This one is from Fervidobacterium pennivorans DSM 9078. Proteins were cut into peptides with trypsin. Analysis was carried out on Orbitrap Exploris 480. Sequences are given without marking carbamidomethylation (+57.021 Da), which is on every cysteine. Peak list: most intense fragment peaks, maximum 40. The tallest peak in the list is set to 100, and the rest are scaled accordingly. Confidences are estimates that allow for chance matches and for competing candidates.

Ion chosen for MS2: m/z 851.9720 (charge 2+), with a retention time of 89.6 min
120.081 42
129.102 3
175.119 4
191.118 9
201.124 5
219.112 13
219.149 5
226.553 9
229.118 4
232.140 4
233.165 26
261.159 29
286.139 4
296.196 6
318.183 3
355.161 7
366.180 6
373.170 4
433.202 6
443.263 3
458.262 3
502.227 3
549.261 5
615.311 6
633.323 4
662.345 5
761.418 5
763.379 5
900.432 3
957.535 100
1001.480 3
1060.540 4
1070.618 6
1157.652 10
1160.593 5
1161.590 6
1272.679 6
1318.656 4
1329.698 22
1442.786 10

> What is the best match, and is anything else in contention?
IFIGDSIPVVITSEGR
Posterior probability: 0.99

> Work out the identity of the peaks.
120.081 (immonium F) | 175.119 (y_1) | 201.124 (internal SI) | 232.140 (y_2) | 233.165 (a_2) | 261.159 (b_2) | 286.139 (internal IGD) | 296.196 (internal PVV) | 318.183 (internal FIG) | 373.170 (internal IGDS) | 549.261 (y_5) | 615.311 (b_6-H2O) | 633.323 (b_6) | 662.345 (y_6) | 761.418 (y_7) | 957.535 (y_9) | 1070.618 (y_10) | 1157.652 (y_11) | 1272.679 (y_12) | 1329.698 (y_13) | 1442.786 (y_14)
Apparently also in the isolation window: FAFVADFWNHGFLTHGCLSAGAK (3+), giving 219.112 (b_2) | 366.180 (b_3) | 763.379 (y_8) | 900.432 (y_9) | 1001.480 (y_10) | 1318.656 (y_13)